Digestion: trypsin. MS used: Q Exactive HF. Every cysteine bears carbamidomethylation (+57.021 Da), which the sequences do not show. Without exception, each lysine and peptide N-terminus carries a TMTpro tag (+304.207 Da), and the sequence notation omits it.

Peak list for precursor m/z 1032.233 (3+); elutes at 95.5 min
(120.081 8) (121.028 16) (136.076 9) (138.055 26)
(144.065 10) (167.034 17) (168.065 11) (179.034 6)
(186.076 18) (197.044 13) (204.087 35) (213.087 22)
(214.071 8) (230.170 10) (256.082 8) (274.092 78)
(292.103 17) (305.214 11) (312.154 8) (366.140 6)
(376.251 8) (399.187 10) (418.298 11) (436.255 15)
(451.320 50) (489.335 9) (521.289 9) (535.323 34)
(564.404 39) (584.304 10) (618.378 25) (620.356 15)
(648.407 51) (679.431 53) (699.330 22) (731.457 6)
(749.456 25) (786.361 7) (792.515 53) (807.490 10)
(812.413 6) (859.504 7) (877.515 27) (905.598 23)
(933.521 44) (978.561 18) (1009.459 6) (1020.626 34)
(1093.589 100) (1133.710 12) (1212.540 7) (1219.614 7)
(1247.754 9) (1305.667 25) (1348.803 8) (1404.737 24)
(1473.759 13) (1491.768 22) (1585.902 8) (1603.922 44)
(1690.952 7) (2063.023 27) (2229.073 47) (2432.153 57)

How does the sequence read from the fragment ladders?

The precursor at m/z 1032.233 with charge 3+ has a neutral mass of 3093.677 Da.

The y series is read from the C-terminus and starts from water plus a proton (19.018):
y1 451.320: +432.302 = K(+304.21)
y2 564.404: +113.084 = L/I
y3 679.431: +115.027 = D
y4 792.515: +113.084 = L/I
y5 905.598: +113.083 = L/I
y6 1020.626: +115.028 = D
y7 1133.710: +113.084 = L/I
y8 1247.754: +114.044 = N
y9 1348.803: +101.049 = T
y 1603.922: +255.119 = an unassigned stretch
y 1690.952: +87.030 = S
Between the last y ion and the whole peptide (MH+): 1403.73 = an unassigned stretch

Starting from a proton (1.007), the b series reads from the N-terminus:
b1 436.255: +435.248 = M with the terminal +304.21
b2 535.323: +99.068 = V
b3 648.407: +113.084 = L/I
b4 749.456: +101.049 = T
b5 877.515: +128.059 = Q
b6 978.561: +101.046 = T
b7 1093.589: +115.028 = D
b9 1305.667: +212.078 = a gap, perhaps D + P
b10 1404.737: +99.070 = V
b11 1491.768: +87.031 = S

Combined: MVLTQTD[212.078]VS[255.119]TNLDLLDLK. These steps give only the mass of each gap. Read L as L or I.

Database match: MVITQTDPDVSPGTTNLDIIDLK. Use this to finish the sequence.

PD accounts for the 212.078 gap (calc. 212.080).
PGT accounts for the 255.119 gap (calc. 255.122).
Calculated mass 3093.676 Da; observed 3093.677 Da.

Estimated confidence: confident, 99%
Fragment annotation: 451.320 is y1, 564.404 is y2, 679.431 is y3, 792.515 is y4, 905.598 is y5, 1020.626 is y6, 1133.710 is y7, 1247.754 is y8, 1348.803 is y9, 1603.922 is y12, 1690.952 is y13, 436.255 is b1, 535.323 is b2, 648.407 is b3, 749.456 is b4, 877.515 is b5, 978.561 is b6, 1093.589 is b7, 1305.667 is b9, 1404.737 is b10, 1491.768 is b11, 1585.902 is y12-H2O, 859.504 is b5-H2O, 1473.759 is b11-H2O, 213.087 is int(DP), 312.154 is int(PDV), 399.187 is int(PDVS), 584.304 is int(PGTTNL), 305.214 is tag ion